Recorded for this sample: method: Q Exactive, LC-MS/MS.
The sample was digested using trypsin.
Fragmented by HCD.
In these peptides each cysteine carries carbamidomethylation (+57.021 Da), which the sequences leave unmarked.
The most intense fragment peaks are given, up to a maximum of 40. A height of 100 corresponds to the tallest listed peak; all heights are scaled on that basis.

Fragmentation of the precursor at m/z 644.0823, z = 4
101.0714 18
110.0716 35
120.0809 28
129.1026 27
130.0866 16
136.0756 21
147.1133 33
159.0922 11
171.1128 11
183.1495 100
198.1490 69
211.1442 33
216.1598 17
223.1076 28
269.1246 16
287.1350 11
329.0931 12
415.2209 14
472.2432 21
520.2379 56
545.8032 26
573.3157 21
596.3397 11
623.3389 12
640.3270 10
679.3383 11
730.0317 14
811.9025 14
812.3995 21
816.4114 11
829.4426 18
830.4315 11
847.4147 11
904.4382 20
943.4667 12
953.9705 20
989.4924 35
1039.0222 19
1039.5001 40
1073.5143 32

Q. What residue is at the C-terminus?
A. The residue is lysine (K).

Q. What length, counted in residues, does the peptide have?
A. Residues: 22.

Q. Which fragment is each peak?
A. 147.1133 y(1) +K, 829.4426 y(6), 415.2209 y(6)²⁺, 943.4667 y(7) +N, 472.2432 y(7)²⁺, 679.3383 y(10)²⁺ +WLD, 811.9025 y(12)²⁺ +HQ, 847.4147 y(13)²⁺ +A, 904.4382 y(14)²⁺ +N, 953.9705 y(15)²⁺ +V, 989.4924 y(16)²⁺ +A, 1039.0222 y(17)²⁺ +V, 211.1442 b(2) +PL, 596.3397 b(6), 129.1026 y(1)-H2O, 130.0866 y(1)-NH3, 812.3995 y(6)-NH3, 183.1495 a(2), 171.1128 internal LG, 269.1246 internal GTQ-H2O, 287.1350 internal GTQ, 101.0714 imm. Q, 110.0716 imm. H, 159.0922 imm. W

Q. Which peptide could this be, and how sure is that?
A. PLGTQVAVNAHQWLDNPERWNK, probability 99%

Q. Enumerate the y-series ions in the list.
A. y1, y6, y7, y10, y12, y13, y14, y15, y16 and y17.

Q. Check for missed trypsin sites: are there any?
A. 1: after R19.

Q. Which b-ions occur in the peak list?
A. b2 and b6.